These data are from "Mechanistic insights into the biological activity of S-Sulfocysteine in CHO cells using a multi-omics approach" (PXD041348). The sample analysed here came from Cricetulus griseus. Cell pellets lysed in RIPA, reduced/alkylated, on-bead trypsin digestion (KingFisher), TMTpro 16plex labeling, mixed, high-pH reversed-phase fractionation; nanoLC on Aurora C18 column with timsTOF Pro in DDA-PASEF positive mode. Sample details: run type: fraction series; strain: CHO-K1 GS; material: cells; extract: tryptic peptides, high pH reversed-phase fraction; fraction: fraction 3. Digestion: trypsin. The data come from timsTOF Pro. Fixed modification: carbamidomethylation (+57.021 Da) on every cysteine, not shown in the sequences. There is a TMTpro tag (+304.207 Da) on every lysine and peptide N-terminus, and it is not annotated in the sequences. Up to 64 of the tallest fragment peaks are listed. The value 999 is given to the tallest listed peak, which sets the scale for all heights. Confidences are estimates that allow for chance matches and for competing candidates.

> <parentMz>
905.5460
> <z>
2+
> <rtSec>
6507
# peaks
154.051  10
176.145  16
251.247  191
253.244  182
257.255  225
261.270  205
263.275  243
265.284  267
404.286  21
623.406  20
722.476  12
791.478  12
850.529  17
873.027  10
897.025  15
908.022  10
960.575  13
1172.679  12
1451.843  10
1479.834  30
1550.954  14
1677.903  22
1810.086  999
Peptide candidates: {"VTVQLDQVTAK": "90%"}
Chemical formula: C68[13C]14H142N16[15N]4O24
Error: -4.6 ppm
Residues whose order the peaks leave open: T2-D6, T9-K11
Marked peaks: y3 (623.406), y4 (722.476), y5 (850.529), b1 (404.286), b6 (960.575), p-NH3^2+ (897.025)